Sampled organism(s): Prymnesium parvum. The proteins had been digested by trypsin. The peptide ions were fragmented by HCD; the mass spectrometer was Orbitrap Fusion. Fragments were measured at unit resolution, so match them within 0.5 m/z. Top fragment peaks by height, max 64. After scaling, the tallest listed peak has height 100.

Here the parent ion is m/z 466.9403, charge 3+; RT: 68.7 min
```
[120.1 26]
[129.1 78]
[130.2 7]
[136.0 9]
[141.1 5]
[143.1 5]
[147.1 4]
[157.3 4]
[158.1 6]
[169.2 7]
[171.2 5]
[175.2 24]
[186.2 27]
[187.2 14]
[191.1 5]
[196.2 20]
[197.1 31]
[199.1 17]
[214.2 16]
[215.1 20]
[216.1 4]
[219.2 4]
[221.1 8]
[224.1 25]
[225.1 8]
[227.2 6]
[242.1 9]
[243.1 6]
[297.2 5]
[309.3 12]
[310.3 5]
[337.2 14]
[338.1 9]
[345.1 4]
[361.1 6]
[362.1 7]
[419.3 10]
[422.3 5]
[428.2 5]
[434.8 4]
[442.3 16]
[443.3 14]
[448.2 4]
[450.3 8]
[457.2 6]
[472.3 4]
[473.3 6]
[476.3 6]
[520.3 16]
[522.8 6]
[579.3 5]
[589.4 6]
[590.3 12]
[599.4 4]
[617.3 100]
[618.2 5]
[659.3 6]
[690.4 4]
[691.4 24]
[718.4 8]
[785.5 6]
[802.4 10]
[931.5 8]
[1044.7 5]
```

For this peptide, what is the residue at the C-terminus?
Arginine, written R.

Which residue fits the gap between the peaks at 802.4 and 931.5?
The separation is 129.1, consistent with glutamate (E) at residue mass 129.0.

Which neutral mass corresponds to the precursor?
1397.799 Da, the result of (m/z minus 1.00728) times 3.

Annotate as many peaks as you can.
175.2 [y1]; 419.3 [y3]; 520.3 [y4]; 617.3 [y5]; 309.3 [y5 2+]; 802.4 [y7]; 931.5 [y8]; 1044.7 [y9]; 522.8 [y9 2+]; 242.1 [b2]; 158.1 [y1-NH3]; 224.1 [b2-H2O]; 337.2 [b3-H2O]; 450.3 [b4-H2O]; 214.2 [a2]; 618.2 [y5 iso1]

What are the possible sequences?
QLILEGKPTMLR
Confidence in the match: secure, 99%
Lower-ranked matches: none close

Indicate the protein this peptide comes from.
Glycoside hydrolase family 2 catalytic domain-containing protein (AB1Y20_004957, A0AB34J2T1), residues 32 to 43.

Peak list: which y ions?
y1, y3, y4, y5, y7, y8 and y9.